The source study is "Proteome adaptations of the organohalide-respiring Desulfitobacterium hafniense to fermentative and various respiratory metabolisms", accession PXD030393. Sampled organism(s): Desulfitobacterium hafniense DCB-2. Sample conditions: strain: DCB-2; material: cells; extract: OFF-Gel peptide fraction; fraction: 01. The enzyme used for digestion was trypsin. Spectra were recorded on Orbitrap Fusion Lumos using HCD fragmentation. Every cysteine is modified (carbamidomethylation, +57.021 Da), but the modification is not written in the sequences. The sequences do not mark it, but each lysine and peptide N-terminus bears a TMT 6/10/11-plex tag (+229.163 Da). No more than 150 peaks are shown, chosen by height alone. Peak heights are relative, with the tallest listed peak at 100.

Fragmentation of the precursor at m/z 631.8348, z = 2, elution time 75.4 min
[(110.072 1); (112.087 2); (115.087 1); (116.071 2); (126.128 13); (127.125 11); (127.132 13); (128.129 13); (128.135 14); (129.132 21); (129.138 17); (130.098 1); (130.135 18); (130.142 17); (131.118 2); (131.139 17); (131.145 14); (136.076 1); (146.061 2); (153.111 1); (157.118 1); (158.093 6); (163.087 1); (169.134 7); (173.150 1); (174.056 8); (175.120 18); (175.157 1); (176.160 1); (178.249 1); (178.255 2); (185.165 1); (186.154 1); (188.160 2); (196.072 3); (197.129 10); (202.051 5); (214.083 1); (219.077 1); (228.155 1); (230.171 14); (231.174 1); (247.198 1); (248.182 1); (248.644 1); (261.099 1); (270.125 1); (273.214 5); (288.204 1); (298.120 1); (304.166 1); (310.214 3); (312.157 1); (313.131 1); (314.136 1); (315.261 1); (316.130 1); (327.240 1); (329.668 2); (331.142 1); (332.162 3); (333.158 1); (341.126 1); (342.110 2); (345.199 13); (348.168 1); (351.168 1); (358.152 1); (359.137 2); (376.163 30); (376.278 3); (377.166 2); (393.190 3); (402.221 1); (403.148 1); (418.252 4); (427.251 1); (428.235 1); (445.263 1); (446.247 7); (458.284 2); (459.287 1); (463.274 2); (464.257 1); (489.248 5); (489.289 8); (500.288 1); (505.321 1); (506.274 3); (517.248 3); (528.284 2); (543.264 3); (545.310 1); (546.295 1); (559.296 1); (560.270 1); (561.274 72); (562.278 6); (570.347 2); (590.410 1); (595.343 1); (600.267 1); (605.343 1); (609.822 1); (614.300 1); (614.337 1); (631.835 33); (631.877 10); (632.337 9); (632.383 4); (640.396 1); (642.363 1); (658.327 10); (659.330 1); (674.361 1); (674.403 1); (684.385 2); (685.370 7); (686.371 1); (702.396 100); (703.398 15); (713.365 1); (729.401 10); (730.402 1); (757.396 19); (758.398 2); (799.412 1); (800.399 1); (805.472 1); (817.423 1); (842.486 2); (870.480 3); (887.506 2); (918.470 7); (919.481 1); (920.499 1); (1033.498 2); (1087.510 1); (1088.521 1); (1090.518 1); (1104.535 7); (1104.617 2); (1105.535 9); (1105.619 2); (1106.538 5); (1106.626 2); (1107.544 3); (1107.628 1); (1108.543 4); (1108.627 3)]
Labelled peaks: 175.120 = y1 +R | 393.190 = y2 +W(diox) | 506.274 = y3 +I | 605.343 = y4 +V | 702.396 = y5 +P | 817.423 = y6 +D | 918.470 = y7 +T | 345.199 = b1 +D | 446.247 = b2 +T | 561.274 = b3 +D | 658.327 = b4 +P | 757.396 = b5 +V | 870.480 = b6 +I | 158.093 = y1-NH3 | 376.163 = y2-NH3 | 489.248 = y3-NH3 | 685.370 = y5-NH3 | 799.412 = y6-H2O | 800.399 = y6-NH3 | 428.235 = b2-H2O | 543.264 = b3-H2O | 418.252 = a2 | 729.401 = a5 | 842.486 = a6 | 631.835 = precursor^2 | 169.134 = int. PV-CO | 197.129 = int. PV | 304.166 = int. IW(diox)-CO | 310.214 = int. PVI | 312.157 = int. DPV | 314.136 = int. TDP | 332.162 = int. IW(diox) | 528.284 = int. PVIW(diox) | 112.087 = imm R-NH3 | 230.171 = cleaved tag | 126.128 = reporter ion | 127.125 = reporter ion | 127.132 = reporter ion | 128.129 = reporter ion | 128.135 = reporter ion | 129.132 = reporter ion | 129.138 = reporter ion | 130.135 = reporter ion | 130.142 = reporter ion | 131.139 = reporter ion | 131.145 = reporter ion | 231.174 = cleaved tag 13C | 377.166 = y2-NH3 13C | 562.278 = b3 13C | 632.337 = precursor^2 13C | 659.330 = b4 13C | 686.371 = y5-NH3 13C | 703.398 = y5 13C | 730.402 = a5 13C | 758.398 = b5 13C | 919.481 = y7 13C
Rank 1: DTDPVIW(diox)R (90%)
Modifications: dioxidation on W7; Monoisotopic mass: 1261.6506 Da; Error: +3.6 ppm; Matched intensity: 79%; Taxon: Desulfitobacterium hafniense; Measured neutral mass: 1261.655 Da; Residues whose order the peaks leave open: none